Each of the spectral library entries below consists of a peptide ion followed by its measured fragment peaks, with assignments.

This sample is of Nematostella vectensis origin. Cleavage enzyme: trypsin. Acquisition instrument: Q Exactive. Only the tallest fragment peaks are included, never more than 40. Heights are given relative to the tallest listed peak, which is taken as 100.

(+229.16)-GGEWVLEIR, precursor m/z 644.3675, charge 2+
101.07 4
102.05 8 immonium E
110.07 40
112.09 7 immonium R-NH3
115.09 5
116.07 5
156.11 8
158.09 17 y(1)-NH3
175.12 70 y(1)
176.16 6
188.16 6
215.14 5 internal LE-CO
230.17 30 intact tag
243.13 8 internal LE
271.18 15 y(2)-NH3
287.19 6 b(1)
288.20 93 y(2)
330.17 4
344.21 4 b(2)
376.27 6
445.26 7 a(3)
473.25 26 b(3)
517.24 7
616.31 5
631.34 9 a(4)
659.33 49 b(4)
729.40 6
730.40 12 a(5)
758.40 63 b(5)
815.47 12 y(6)
828.49 7
842.48 6
871.48 35 b(6)
972.53 9 a(7)
1000.53 44 b(7)
1058.56 12
1108.58 5
1112.57 12
1129.60 20
1130.59 100
Estimated confidence: confident, 99%

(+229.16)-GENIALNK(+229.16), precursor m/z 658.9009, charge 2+
110.07 14
120.08 3
136.07 4
158.13 6
175.12 7
176.16 11
188.16 10
230.17 100 intact tag
248.18 5
259.20 4 a(1)
287.19 9 b(1)
313.24 3
344.21 3
376.27 30 y(1)
388.24 6 a(2)
416.23 18 b(2)
432.23 16
473.29 3 y(2)-NH3
490.32 25 y(2)
502.28 4 a(3)
513.36 9
530.28 27 b(3)
603.40 19 y(3)
615.36 20 a(4)
643.36 24 b(4)
649.89 10 parent-H2O++
650.39 25 parent-NH3++
674.44 30 y(4)
686.40 4 a(5)
714.40 36 b(5)
785.51 5
799.48 3 a(6)
827.48 20 b(6)
901.56 9 y(6)
941.52 13 b(7)
959.53 9
1087.63 14
1141.64 12
1158.66 33
1159.66 92
Estimated confidence: confident, 99%

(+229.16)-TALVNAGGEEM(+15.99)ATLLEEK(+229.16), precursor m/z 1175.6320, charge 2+
110.07 5
140.05 16
175.12 6
176.16 13
188.16 6
204.09 4
230.17 48 intact tag
303.22 5 a(1)
307.10 5
325.11 5
331.22 15 b(1)
376.27 27 y(1)
402.25 26 b(2)
477.32 10
487.34 8 a(3)
505.32 15 y(2)
515.34 37 b(3)
614.41 25 b(4)
634.36 14 y(3)
728.45 21 b(5)
747.44 9 y(4)
799.48 12 b(6)
831.51 9
856.51 7 b(7)
860.53 9 y(5)
961.57 6 y(6)
1032.61 6 y(7)
1042.57 7 b(9)
1115.65 6 y(8)-CH4SO
1157.64 5
1171.61 6 b(10)
1244.69 5 y(9)-CH4SO
1487.78 12 y(12)-CH4SO
1558.81 7 y(13)-CH4SO
1672.86 9 y(14)-CH4SO
1771.92 6 y(15)-CH4SO
2129.12 8
2200.21 6
2268.24 10
2286.25 100
Estimated confidence: confident, 99%

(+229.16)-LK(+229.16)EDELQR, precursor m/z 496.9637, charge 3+
101.07 11 immonium Q
102.05 6 immonium E
110.07 9
112.09 11 immonium R-NH3
116.07 19
158.09 12 y(1)-NH3
159.09 25
175.12 66 y(1)
176.16 9
230.17 51 intact tag
286.15 8 y(2)-NH3
343.25 6 b(1)
376.27 18
416.26 14 y(3)
513.33 13
519.24 8
533.33 7
545.30 31 y(4)
605.34 7
660.33 6 y(5)
665.88 33
671.40 14
680.25 12
703.43 6
787.45 10
829.55 7 b(3)
944.58 63 b(4)
1015.57 7
1045.62 14 a(5)
1073.62 60 b(5)
1146.63 11 y(7)
1158.71 12 a(6)
1172.62 6
1174.62 17
1186.70 21 b(6)
1203.73 6
1259.71 13
1313.73 15
1331.74 100
1382.68 11
Estimated confidence: confident, 99%

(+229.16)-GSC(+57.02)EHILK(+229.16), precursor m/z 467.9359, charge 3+
102.05 7 immonium E
110.07 100 immonium H
116.02 3
133.04 1 immonium C(cam)
176.16 2
219.15 2
221.10 4
223.15 5 internal HI-CO
230.17 16 intact tag
248.18 2
251.15 2 internal HI
267.11 2 internal EH
332.23 3
345.20 2
374.22 4 b(2)
376.27 27 y(1)
386.18 1
391.25 3
488.36 3
489.36 57 y(2)
506.26 5 a(3)
534.25 14 b(3)
540.31 2
572.29 2
602.44 20 y(3)
635.30 20 a(4)
662.29 2
663.29 45 b(4)
739.50 4 y(4)
754.35 7
772.36 43 a(5)
776.47 2
777.47 7
782.34 2 b(5)-H2O
800.35 45 b(5)
885.44 2 a(6)
885.48 3
913.44 3 b(6)
934.59 38
1244.66 3
Estimated confidence: confident, 99%

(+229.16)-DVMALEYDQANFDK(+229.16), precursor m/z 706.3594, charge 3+
101.07 16 immonium Q
102.05 27 immonium E
110.07 16
120.08 21 immonium F
133.06 5
136.08 100 immonium Y
175.12 7
176.16 5
230.17 47 intact tag
243.13 12 internal LE
244.09 16 internal DQ
247.11 8
265.12 6
275.10 9
279.10 20 internal YD
296.12 6
345.20 11 b(1)
376.27 77 y(1)
380.21 6
390.13 9
407.15 8 internal YDQ
444.26 14 b(2)
491.30 48 y(2)
575.30 34 b(3)
618.34 8 a(4)
638.37 39 y(3)
645.34 5
646.34 100 b(4)
731.43 7 a(5)
735.39 9 y(4)-NH3
752.41 41 y(4)
759.42 61 b(5)
806.42 7 y(5)-NH3
823.45 16 y(5)
860.47 6 a(6)
888.47 92 b(6)
934.47 5 y(6)-NH3
1051.52 7 b(7)
1143.56 6
1166.55 13 b(8)
Estimated confidence: confident, 99%